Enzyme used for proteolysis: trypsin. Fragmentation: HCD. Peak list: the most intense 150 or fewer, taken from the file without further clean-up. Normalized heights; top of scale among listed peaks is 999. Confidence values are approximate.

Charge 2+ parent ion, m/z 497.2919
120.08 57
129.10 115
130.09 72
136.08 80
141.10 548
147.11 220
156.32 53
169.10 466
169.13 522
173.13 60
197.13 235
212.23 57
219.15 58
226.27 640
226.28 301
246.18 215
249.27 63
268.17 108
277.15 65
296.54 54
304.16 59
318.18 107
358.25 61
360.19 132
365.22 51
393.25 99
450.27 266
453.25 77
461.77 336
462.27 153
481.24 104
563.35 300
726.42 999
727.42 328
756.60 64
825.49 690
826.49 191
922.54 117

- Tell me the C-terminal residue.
  Lysine, written K.

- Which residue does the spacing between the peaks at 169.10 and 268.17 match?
  With a residue mass of 99.07, valine (V) matches the gap of 99.07.

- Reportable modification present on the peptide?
  None.

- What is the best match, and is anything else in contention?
  APVYIGFVK
Certainty: almost certain, 99%

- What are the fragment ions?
  120.08  F immonium
129.10  y(1)-H2O
130.09  y(1)-NH3
136.08  Y immonium
141.10  a(2)
147.11  y(1)
169.10  b(2)
169.13  internal PV-CO
197.13  internal PV
246.18  y(2)
268.17  b(3)
277.15  internal YI
304.16  internal GFV
318.18  internal IGF
360.19  internal PVY
393.25  y(3)
450.27  y(4)
461.77  y(8)++
462.27  y(8)++ iso1
481.24  internal YIGF
563.35  y(5)
726.42  y(6)
727.42  y(6) iso1
825.49  y(7)
826.49  y(7) iso1
922.54  y(8)